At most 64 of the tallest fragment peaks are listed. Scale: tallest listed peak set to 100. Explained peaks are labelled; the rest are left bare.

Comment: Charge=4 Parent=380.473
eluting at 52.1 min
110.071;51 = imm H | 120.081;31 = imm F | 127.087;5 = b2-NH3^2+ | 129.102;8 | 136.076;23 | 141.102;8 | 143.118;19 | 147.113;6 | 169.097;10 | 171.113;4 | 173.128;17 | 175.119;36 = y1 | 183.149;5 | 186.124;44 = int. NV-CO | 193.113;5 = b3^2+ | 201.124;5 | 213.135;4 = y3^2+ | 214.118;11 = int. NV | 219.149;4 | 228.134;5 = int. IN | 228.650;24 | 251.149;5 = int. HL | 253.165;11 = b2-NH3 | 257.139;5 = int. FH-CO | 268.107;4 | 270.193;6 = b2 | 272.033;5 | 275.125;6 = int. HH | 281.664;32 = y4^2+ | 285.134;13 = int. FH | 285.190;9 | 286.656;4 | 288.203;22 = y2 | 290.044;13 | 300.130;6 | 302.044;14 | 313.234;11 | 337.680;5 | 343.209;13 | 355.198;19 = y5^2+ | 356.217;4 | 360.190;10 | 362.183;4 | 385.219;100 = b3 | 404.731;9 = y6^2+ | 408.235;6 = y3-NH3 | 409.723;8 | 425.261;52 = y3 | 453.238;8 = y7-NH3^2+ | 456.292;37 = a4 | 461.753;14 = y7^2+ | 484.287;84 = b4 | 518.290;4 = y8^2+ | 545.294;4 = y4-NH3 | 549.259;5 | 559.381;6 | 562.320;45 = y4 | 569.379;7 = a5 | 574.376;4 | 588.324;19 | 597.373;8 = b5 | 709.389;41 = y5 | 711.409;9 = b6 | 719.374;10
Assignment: IRDVINVFHHLR [99%]
Bond coverage: 10 of 11
Taxon: Homo sapiens
Stretches of unproven order: I1-R2

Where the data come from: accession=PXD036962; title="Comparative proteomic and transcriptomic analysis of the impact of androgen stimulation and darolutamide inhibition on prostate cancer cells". The biological source of the sample is Homo sapiens. Experimental condition: strain: VCaP; material: prostate cancer cell line. Proteolytic enzyme: trypsin. Spectra were recorded on Q Exactive Plus using HCD fragmentation.